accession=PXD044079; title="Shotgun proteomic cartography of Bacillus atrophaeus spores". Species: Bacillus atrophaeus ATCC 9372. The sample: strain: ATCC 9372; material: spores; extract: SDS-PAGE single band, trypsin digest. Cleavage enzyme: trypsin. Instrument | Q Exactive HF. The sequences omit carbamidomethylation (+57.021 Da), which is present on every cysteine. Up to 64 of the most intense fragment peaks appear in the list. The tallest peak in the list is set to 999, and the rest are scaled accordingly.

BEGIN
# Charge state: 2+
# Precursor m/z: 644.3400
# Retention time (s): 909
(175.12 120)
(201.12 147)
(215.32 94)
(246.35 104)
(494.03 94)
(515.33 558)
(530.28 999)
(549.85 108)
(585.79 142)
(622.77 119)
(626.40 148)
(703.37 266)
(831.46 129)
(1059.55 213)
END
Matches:
1) VEPMKEEAAKR, probability 90%
Mass error: +0.1 ppm; Explained intensity: 62%; From protein: Glycerol-3-phosphate dehydrogenase (BATR1942_02250, A0ABM5LUL1); Protein's organism: Bacillus atrophaeus
Identified fragments:
mz,ion
175.12,y1
201.12,a2
530.28,y9++
585.79,y10-H2O++
703.37,y6
831.46,y7
1059.55,y9